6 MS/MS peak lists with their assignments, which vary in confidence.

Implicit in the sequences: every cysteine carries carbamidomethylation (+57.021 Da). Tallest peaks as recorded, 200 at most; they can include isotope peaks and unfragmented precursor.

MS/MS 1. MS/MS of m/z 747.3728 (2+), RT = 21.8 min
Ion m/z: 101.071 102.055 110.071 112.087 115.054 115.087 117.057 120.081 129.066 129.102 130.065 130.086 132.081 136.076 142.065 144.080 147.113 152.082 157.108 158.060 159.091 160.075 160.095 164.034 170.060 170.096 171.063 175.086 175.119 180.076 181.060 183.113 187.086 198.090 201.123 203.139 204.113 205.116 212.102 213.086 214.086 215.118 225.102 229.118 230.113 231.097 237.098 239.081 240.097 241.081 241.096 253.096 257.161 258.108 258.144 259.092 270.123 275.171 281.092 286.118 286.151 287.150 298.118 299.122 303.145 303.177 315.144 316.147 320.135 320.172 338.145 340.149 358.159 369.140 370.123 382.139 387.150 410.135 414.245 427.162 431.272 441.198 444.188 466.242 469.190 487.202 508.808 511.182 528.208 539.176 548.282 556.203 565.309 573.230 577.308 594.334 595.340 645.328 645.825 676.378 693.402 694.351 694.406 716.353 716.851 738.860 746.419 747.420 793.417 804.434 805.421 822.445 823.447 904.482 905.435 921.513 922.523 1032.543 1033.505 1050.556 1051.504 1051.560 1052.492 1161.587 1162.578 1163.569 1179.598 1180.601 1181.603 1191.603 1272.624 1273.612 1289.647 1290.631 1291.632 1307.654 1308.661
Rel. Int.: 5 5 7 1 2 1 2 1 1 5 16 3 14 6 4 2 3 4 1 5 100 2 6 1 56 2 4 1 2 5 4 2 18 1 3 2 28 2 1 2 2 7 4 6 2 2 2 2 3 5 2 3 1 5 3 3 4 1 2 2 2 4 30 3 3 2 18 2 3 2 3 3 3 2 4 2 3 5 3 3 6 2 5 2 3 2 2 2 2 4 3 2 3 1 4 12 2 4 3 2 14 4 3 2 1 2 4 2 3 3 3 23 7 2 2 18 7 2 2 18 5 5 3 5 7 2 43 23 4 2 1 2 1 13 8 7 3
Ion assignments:
y1	147.11
y2	275.17
y3	431.27
y4	594.33
y5	693.40
y6	822.45
y7	921.51
y8	1050.56
y9	1179.60
y10	1307.65
b2	315.14
b3	444.19
b4	573.23
y1-H2O	129.10
y1-NH3	130.09
y2-H2O	257.16
y2-NH3	258.14
y3-NH3	414.25
y4-NH3	577.31
y5-NH3	676.38
y6-H2O	804.43
y6-NH3	805.42
y7-NH3	904.48
y8-H2O	1032.54
y9-H2O	1161.59
y9-NH3	1162.58
y10-H2O	1289.65
y10-NH3	1290.63
y10-H2O²⁺	645.33
b2-NH3	298.12
b3-NH3	427.16
b4-NH3	556.20
a2	287.15
p-NH3²⁺	738.86
int(EV-CO)	201.12
int(EV)	229.12
int(QE-CO)	230.11
int(EE-CO)	231.10
int(QE-H2O)	240.10
int(EE-H2O)	241.08
int(QE)	258.11
int(EE)	259.09
int(YR)	320.17
int(EEV-H2O)	340.15
int(EEV)	358.16
int(QEE-H2O)	369.14
int(QEE)	387.15
int(EEVE)	487.20
int(EVYR)	548.28
imm. Q	101.07
imm. E	102.06
imm. R-NH3	112.09
imm. Y	136.08
imm. W	159.09
imm. W 13C	160.10
b2-NH3 13C	299.12
b2 13C	316.15
y4 13C	595.34
y10-H2O²⁺ 13C	645.83
y5 13C	694.41
y6 13C	823.45
y7 13C	922.52
y8 13C	1051.56
y9 13C	1180.60
y9 13C2	1181.60
y10-NH3 13C	1291.63
y10 13C	1308.66
Best candidate: WQEEVEVYRQK 0.99
Chemical formula: C67H100N18O21
Matched intensity: 63%
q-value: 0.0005
Neutral mass: 1492.731 Da
Order not shown by the fragments: none

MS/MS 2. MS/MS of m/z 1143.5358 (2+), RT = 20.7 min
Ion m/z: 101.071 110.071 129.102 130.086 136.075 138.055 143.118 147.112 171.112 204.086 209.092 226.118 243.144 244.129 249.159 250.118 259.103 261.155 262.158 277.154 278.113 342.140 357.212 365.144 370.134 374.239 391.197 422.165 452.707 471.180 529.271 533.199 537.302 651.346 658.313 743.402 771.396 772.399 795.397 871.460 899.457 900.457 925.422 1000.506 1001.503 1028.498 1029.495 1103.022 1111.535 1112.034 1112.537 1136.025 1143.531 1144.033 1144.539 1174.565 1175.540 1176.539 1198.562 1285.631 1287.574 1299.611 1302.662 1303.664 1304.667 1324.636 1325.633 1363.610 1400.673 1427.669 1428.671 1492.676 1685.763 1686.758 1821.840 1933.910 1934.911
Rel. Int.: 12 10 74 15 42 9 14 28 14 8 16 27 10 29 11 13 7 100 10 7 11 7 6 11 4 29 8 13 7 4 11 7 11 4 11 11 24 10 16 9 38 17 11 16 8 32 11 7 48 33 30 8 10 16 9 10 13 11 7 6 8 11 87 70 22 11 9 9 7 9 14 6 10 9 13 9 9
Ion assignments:
y1	147.11
y2	261.16
y3	374.24
y4	537.30
y5	651.35
y7	795.40
y10	1111.54
b2	171.11
b5	529.27
b6	658.31
b7	771.40
b8	899.46
b9	1028.50
b10	1175.54
b12	1363.61
y1-H2O	129.10
y1-NH3	130.09
y2-H2O	243.14
y2-NH3	244.13
y3-NH3	357.21
b11-CH4SO	1198.56
b12-CH4SO	1299.61
b13-CH4SO	1427.67
b16-CH4SO	1685.76
a2	143.12
a7	743.40
a8	871.46
a9	1000.51
p²⁺	1143.53
int(YI-CO)	249.16
int(NY-CO)	250.12
int(GSN)	259.10
int(YI)	277.15
int(NY)	278.11
int(SNY)	365.14
int(NYI)	391.20
int(GSNY)	422.17
imm. Q	101.07
imm. Y	136.08
y2 13C	262.16
b7 13C	772.40
b8 13C	900.46
a9 13C	1001.50
b9 13C	1029.50
y10 13C	1112.54
p²⁺ 13C	1144.03
p²⁺ 13C2	1144.54
b10 13C	1176.54
b13-CH4SO 13C	1428.67
b16-CH4SO 13C	1686.76
Best candidate: AVSDRELQEM[Oxidation]STQGSNYINK 0.99
Chemical formula: C93H152N28O37S
Matched intensity: 68%
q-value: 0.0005
Neutral mass: 2285.057 Da
Order not shown by the fragments: A1-V2, S3-R5, S11-T12, G14-S15

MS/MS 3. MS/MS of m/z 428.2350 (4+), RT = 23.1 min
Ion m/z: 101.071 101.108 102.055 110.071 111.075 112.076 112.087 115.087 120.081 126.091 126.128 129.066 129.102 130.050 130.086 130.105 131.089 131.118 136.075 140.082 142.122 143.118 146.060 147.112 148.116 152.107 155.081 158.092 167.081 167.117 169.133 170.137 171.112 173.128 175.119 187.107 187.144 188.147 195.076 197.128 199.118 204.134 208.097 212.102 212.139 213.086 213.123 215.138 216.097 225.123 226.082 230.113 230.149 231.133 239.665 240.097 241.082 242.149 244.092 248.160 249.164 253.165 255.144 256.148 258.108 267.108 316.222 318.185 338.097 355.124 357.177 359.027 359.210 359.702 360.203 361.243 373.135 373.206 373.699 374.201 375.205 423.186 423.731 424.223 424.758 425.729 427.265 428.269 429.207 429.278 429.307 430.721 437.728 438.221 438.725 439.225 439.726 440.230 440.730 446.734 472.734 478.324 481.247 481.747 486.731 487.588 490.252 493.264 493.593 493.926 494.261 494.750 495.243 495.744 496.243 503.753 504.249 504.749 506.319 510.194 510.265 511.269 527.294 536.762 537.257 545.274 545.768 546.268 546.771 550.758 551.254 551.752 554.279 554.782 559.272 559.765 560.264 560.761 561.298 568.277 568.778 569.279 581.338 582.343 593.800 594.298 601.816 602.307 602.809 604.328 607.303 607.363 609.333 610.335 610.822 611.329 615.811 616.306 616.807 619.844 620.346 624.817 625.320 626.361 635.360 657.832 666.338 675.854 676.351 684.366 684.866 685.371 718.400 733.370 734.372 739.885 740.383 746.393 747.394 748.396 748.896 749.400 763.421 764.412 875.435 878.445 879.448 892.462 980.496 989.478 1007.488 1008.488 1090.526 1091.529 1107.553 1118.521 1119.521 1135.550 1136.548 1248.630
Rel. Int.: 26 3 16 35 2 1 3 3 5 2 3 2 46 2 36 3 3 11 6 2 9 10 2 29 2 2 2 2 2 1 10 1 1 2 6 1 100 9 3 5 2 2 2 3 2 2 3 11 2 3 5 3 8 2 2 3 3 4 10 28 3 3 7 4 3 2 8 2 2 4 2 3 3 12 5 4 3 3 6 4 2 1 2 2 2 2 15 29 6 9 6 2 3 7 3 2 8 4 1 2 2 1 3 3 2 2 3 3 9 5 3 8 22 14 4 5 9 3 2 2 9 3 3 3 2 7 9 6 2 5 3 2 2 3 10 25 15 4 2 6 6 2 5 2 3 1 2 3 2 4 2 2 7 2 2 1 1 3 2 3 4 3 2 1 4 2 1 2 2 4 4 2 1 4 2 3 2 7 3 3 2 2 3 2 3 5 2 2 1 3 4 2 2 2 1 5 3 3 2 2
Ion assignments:
y1	147.11
y2	248.16
y3	361.24
y5	604.33
y6	733.37
y10²⁺	619.84
y11²⁺	684.37
y12²⁺	748.40
b2	215.14
b10²⁺	610.82
y1-H2O	129.10
y1-NH3	130.09
y2-H2O	230.15
y2-NH3	231.13
y11-NH3²⁺	675.85
y12-NH3²⁺	739.89
b2-H2O	197.13
b10-H2O²⁺	601.82
b10-NH3²⁺	602.31
b11-H2O²⁺	666.34
a2	187.14
p-H2O⁴⁺	423.73
int(ENE-H2O)	355.12
int(NEI)	357.18
int(ENE)	373.14
int(LRVH)	506.32
int(HENE)	510.19
int(QELR)	527.29
imm. Q	101.07
imm. K	101.11
imm. E	102.06
imm. H	110.07
imm. R-NH3	112.09
imm. H 13C	111.08
y1-H2O 13C	130.11
y1-NH3 13C	131.09
y1 13C	148.12
a2 13C	188.15
y2 13C	249.16
b10-NH3²⁺ 13C	602.81
b10²⁺ 13C	611.33
y10²⁺ 13C	620.35
y11-NH3²⁺ 13C	676.35
y11²⁺ 13C	684.87
y11²⁺ 13C2	685.37
y6 13C	734.37
y12-NH3²⁺ 13C	740.38
y12²⁺ 13C	748.90
y12²⁺ 13C2	749.40
Best candidate: TLQELRVHENEITK 0.99
Chemical formula: C73H124N22O25
Matched intensity: 41%
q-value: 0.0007
Neutral mass: 1708.911 Da
Order not shown by the fragments: T1-L2, L5-H8

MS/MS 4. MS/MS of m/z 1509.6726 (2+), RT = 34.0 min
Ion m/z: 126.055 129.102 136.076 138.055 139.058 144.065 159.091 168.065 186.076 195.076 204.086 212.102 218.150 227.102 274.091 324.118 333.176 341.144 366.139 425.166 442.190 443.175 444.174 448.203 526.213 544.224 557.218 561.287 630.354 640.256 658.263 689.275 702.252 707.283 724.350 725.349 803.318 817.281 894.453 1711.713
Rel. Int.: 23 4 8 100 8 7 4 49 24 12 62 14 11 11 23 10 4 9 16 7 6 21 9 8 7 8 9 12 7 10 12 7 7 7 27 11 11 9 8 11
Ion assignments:
y2	218.15
y3	333.18
y4	448.20
y5	561.29
y6	724.35
y8	894.45
b2	212.10
b3	341.14
b4	442.19
b5	557.22
b6	658.26
y1-H2O	129.10
b2-NH3	195.08
b3-NH3	324.12
b4-NH3	425.17
b6-H2O	640.26
b7-H2O	803.32
int(PETD)	443.18
int(PETDT)	544.22
int(PWCEE)	702.25
int(PETDTY)	707.28
int(PWCEED)	817.28
imm. Y	136.08
imm. W	159.09
y6 13C	725.35
Best candidate: NPETDTYILFNPWCEEDAVYLDDAK 0.90
Chemical formula: C135H192N30O47S
Matched intensity: 41%
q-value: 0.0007
Neutral mass: 3017.331 Da
Order not shown by the fragments: N1-P2, Y7-D17, A18-V19, A24-K25

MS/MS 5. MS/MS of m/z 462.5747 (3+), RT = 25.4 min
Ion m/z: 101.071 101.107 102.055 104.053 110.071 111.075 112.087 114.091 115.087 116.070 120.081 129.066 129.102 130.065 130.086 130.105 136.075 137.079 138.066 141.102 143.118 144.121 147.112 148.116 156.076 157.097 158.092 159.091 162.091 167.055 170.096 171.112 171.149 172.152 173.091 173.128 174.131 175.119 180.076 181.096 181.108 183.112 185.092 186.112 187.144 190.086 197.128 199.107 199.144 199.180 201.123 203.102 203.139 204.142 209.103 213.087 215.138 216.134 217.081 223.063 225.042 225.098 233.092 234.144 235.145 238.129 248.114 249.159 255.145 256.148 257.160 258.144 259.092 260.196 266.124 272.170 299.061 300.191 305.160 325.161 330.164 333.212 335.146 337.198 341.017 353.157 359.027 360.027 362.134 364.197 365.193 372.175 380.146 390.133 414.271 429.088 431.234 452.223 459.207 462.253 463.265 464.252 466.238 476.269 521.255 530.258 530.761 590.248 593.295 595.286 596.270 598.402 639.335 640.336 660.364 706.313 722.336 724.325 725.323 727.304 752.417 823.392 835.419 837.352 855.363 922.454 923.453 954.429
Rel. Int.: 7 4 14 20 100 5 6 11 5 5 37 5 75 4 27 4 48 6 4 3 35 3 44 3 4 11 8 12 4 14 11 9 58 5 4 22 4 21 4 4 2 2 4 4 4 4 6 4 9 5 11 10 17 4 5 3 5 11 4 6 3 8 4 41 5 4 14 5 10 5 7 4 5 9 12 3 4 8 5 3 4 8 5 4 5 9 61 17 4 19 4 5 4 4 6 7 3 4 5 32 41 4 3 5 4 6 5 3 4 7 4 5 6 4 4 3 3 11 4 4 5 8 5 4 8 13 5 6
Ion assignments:
y1	147.11
y2	234.14
y3	333.21
y4	464.25
y5	593.30
y6	722.34
y7	835.42
y9²⁺	530.26
b2	199.14
b9	922.45
y1-H2O	129.10
y1-NH3	130.09
y2-H2O	216.13
y6-NH3²⁺	353.16
y9-H2O²⁺	521.26
a2	171.15
int(GAH)	266.12
int(SLE)	330.16
int(VGAH)	365.19
int(LEE)	372.18
int(EEM)	390.13
int(SLEE)	459.21
imm. K	101.11
imm. E	102.06
imm. M	104.05
imm. H	110.07
imm. H 13C	111.08
y1-H2O 13C	130.11
y1 13C	148.12
a2 13C	172.15
y2 13C	235.15
y9²⁺ 13C	530.76
b9 13C	923.45
Best candidate: VVGAHSLEEMVSK 0.99
Chemical formula: C59H100N16O20S
Matched intensity: 39%
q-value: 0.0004
Neutral mass: 1384.702 Da
Order not shown by the fragments: G3-A4, H5-S6

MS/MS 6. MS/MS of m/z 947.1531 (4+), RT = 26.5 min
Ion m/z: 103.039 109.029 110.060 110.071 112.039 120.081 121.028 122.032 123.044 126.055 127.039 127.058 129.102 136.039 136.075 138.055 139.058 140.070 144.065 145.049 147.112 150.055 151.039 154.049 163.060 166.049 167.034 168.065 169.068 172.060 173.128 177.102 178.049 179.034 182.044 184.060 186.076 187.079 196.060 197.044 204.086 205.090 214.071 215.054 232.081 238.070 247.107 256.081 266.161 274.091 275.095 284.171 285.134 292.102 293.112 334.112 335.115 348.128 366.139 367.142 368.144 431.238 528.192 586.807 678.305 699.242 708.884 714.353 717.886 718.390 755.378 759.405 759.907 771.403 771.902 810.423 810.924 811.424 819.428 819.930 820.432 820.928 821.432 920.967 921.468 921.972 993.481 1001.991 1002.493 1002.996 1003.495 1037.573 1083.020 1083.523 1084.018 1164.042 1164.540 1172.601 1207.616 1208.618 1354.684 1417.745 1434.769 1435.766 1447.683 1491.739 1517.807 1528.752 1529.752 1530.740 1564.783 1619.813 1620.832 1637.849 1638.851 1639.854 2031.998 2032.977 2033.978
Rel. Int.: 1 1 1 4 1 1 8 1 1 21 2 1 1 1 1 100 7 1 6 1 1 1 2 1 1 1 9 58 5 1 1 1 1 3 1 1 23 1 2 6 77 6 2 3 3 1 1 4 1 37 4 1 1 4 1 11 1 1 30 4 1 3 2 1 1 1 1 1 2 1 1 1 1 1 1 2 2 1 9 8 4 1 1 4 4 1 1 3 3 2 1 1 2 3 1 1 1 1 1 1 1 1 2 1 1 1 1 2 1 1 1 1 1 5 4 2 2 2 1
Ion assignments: no ion series assigned
Best candidate: not identified
Neutral mass: 3784.583 Da

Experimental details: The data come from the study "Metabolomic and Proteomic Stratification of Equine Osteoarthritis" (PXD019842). Organism of origin: Equus caballus. Proteolysis: trypsin. MS instrument: Q Exactive.